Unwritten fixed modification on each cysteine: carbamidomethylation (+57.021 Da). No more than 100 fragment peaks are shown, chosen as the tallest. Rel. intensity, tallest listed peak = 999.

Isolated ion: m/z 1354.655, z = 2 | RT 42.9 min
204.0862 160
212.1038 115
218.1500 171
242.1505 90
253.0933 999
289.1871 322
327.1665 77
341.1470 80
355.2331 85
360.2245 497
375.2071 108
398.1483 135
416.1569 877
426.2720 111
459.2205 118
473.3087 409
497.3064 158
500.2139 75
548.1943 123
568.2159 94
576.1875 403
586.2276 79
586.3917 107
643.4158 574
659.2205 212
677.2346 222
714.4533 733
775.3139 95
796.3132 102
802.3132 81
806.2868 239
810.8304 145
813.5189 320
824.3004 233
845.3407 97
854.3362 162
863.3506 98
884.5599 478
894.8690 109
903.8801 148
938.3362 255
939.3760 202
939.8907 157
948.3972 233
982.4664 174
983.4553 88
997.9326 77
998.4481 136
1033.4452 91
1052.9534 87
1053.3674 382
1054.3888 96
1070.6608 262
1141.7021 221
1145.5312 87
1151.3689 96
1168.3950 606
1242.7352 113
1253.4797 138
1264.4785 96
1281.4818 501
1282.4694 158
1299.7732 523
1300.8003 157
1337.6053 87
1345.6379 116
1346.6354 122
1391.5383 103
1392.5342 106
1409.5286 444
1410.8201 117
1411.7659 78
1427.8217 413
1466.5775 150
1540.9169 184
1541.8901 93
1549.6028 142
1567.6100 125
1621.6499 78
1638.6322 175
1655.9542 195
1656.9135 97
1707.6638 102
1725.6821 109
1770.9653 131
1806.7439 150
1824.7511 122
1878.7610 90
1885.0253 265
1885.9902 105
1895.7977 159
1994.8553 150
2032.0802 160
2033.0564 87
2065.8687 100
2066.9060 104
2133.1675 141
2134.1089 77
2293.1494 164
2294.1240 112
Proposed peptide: DHYCTFNDDIQGTASVAVAGLLAAAK
Confidence: confident, 99%
Elemental formula: C117H182N32O40S
Explained intensity: 82%
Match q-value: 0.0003
Neutral mass: 2707.295 Da
Residues the ladder does not order: D1-H2, A25-K26
Assigned peaks: {"218.1500": "y2", "242.1505": "internal-IQ", "253.0933": "b2", "289.1871": "y3", "355.2331": "internal-AGLL", "360.2245": "y4", "398.1483": "b3-H2O", "416.1569": "b3", "473.3087": "y5", "548.1943": "a4", "576.1875": "b4", "586.3917": "y6", "643.4158": "y7", "659.2205": "b5-H2O", "677.2346": "b5", "714.4533": "y8", "775.3139": "b13-H2O^2", "796.3132": "a6", "806.2868": "b6-H2O", "810.8304": "b14-H2O^2", "813.5189": "y9", "824.3004": "b6", "854.3362": "b15-H2O^2", "863.3506": "b15^2", "884.5599": "y10", "903.8801": "b16-H2O^2", "938.3362": "b7", "939.3760": "b17-H2O^2", "939.8907": "b17-NH3^2", "948.3972": "b17^2", "997.9326": "b18^2", "1033.4452": "b19^2", "1052.9534": "b20-H2O^2", "1053.3674": "b8", "1070.6608": "y12", "1141.7021": "y13", "1151.3689": "b9-NH3", "1168.3950": "b9", "1242.7352": "y14", "1264.4785": "b10-NH3", "1281.4818": "b10", "1299.7732": "y15", "1345.6379": "prec-H2O^2", "1391.5383": "b11-H2O", "1392.5342": "b11-NH3", "1409.5286": "b11", "1410.8201": "y16-NH3", "1427.8217": "y16", "1466.5775": "b12", "1540.9169": "y17", "1549.6028": "b13-H2O", "1567.6100": "b13", "1621.6499": "b14-NH3", "1638.6322": "b14", "1655.9542": "y18", "1707.6638": "b15-H2O", "1725.6821": "b15", "1770.9653": "y19", "1806.7439": "b16-H2O", "1824.7511": "b16", "1878.7610": "b17-NH3", "1885.0253": "y20", "1895.7977": "b17", "1994.8553": "b18", "2032.0802": "y21", "2065.8687": "b19", "2293.1494": "y23"}

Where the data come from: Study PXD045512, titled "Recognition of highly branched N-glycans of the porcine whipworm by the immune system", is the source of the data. The sample was obtained from Trichuris suis. Digestion: trypsin. Source instrument: Q Exactive.